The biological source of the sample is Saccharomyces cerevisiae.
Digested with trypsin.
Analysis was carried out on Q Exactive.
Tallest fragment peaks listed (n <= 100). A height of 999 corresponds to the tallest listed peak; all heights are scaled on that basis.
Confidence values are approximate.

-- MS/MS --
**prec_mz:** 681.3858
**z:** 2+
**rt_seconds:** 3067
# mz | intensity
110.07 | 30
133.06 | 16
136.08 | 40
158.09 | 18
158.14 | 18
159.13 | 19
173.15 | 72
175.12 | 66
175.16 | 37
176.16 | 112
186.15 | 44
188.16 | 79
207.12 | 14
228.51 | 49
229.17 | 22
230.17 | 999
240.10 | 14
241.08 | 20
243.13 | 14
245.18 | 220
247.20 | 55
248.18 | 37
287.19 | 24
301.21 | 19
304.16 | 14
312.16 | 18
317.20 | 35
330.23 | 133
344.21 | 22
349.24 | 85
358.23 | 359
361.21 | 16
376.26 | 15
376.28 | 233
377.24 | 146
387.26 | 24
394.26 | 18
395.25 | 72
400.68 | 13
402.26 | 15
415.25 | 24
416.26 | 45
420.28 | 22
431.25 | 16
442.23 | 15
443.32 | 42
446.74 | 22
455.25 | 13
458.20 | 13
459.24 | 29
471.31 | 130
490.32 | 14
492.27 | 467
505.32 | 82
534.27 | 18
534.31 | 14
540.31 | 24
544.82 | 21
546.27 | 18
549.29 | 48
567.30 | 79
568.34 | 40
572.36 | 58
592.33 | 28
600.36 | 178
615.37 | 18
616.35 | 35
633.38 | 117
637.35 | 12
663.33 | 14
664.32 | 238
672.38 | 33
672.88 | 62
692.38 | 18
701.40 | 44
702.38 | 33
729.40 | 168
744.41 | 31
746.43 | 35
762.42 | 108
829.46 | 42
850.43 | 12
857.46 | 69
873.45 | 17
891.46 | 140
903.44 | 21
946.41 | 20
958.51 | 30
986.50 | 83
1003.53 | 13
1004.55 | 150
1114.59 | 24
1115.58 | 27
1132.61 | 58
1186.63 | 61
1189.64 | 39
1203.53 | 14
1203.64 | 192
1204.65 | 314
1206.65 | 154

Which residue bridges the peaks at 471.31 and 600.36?
The gap amounts to 129.05; the matching residue is glutamate (E) at residue mass 129.04.

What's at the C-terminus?
Lysine, written K.

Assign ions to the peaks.
376.28 → y1
505.32 → y2
633.38 → y3
762.42 → y4
891.46 → y5
1004.55 → y6
358.23 → b1
471.31 → b2
600.36 → b3
729.40 → b4
857.46 → b5
986.50 → b6
615.37 → y3-H2O
616.35 → y3-NH3
744.41 → y4-H2O
873.45 → y5-H2O
330.23 → a1
443.32 → a2
572.36 → a3
701.40 → a4
829.46 → a5
958.51 → a6
672.38 → precursor-H2O²⁺
672.88 → precursor-NH3²⁺
230.17 → intact tag

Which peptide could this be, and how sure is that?
(+229.16)-QLEEQEK(+229.16), probability 0.99

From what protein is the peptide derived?
Eukaryotic translation initiation factor 5B (FUN12, P39730), residues 182 to 188.

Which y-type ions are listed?
y1, y2, y3, y4, y5 and y6.

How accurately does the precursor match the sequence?
With a calculated m/z of 681.3875, the error comes to -2.5 ppm.

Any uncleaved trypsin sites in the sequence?
Zero.